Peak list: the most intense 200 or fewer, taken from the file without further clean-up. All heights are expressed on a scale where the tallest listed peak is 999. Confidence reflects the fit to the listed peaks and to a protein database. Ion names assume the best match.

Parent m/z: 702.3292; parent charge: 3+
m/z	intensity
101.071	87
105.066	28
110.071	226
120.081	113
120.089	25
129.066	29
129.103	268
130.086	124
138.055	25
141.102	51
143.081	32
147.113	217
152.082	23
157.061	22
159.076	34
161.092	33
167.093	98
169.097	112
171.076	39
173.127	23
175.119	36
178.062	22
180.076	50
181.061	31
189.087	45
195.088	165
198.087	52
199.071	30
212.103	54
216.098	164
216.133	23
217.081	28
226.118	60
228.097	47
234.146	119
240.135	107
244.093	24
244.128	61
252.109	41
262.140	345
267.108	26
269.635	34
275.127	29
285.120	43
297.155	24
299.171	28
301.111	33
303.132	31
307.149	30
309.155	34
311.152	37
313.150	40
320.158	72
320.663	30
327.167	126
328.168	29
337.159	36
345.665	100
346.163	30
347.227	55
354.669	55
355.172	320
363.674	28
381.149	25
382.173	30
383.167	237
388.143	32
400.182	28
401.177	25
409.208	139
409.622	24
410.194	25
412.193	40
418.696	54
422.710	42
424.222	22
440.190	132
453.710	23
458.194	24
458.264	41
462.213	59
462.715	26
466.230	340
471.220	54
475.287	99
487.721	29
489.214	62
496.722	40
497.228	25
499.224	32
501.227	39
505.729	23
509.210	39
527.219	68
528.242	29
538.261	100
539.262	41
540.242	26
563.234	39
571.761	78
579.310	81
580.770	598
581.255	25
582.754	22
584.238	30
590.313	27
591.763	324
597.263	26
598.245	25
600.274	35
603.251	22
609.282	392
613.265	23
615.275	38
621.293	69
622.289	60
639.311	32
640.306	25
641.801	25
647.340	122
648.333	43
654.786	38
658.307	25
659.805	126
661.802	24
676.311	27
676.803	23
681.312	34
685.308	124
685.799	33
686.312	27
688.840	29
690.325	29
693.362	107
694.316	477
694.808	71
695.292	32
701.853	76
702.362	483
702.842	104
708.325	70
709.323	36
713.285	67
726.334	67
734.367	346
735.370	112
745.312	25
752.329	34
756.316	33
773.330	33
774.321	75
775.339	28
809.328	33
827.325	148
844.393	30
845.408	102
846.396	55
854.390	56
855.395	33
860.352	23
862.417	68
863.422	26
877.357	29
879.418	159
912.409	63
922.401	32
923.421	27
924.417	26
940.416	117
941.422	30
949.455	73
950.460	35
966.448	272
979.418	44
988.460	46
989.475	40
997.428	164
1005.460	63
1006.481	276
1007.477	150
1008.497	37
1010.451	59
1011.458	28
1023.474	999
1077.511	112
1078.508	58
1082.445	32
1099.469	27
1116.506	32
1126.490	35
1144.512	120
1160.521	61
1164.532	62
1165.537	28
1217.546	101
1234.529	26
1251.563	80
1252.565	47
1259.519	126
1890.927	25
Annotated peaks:
| m/z | ion |
|---|---|
| 734.367 | y7+ |
| 466.230 | y9-H2O++ |
| 1006.481 | y10+ |
| 129.103 | y1-H2O+ |
| 147.113 | y1+ |
| 216.098 | int(SAG) |
| 1007.477 | y10+ isotope |
| 327.167 | b4+ |
| 130.086 | y1-NH3+ |
| 647.340 | y6+ |
| 234.146 | y2+ |
| 1077.511 | y11+ |
| 735.370 | y7+ isotope |
| 169.097 | b2+ |
| 240.135 | b3+ |
| 845.408 | y8-NH3+ |
| 538.261 | b6+ |
| 475.287 | y4+ |
| 101.071 | immonium Q |
| 1251.563 | y13+ |
| 949.455 | y9+ |
| 708.325 | b8-H2O+ |
| 621.293 | b7-H2O+ |
| 862.417 | y8+ |
| 726.334 | b8+ |
| 1164.532 | y12+ |
| 1010.451 | b11-H2O+ |
| 1078.508 | y11+ isotope |
| 854.390 | b9+ |
| 347.227 | y3+ |
| 198.087 | int(SAG-H2O) |
| 141.102 | a2+ |
| 1252.565 | y13+ isotope |
| 988.460 | y10-H2O+ |
| 285.120 | int(NTS-H2O) |
| 422.710 | y8-H2O++ |
| 539.262 | b6+ isotope |
| 458.264 | y4-NH3+ |
| 313.150 | int(PNT) |
| 615.275 | int(PNTSQS) |
| 709.323 | b8-H2O+ isotope |
| 950.460 | y9+ isotope |
| 309.155 | b4-H2O+ |
| 681.312 | y14-H2O++ |
| 855.395 | b9+ isotope |
| 388.143 | int(QSGD) |
| 639.311 | b7+ |
| 303.132 | int(NTS) |
| 528.242 | int(PNTSQ) |
| 690.325 | y14++ |
| 328.168 | b4+ isotope |
| 299.171 | a4+ |
| 1165.537 | y12+ isotope |
| 400.182 | int(SPNT) |
| 1011.458 | b11-H2O+ isotope |
| 590.313 | y5+ |
| 923.421 | b10-H2O+ |
| 924.417 | b10-H2O+ isotope |
| 863.422 | y8+ isotope |
| 216.133 | y2-H2O+ |
| 424.222 | b5+ |
First choice: PAASPNTSQSSAGSQSGDQLSK
Chance of being right: 99%
Mods: none
Elemental formula: C83H137N27O37
Monoisotopic mass: 2103.9669 Da
Explained intensity: 31%
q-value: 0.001

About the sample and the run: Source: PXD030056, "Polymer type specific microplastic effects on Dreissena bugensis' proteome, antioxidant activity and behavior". The sample was sourced from Dreissena rostriformis bugensis. Sample conditions: material: digestive gland. Enzymatic digestion was performed using trypsin. What were the spectra measured on? Q Exactive HF-X.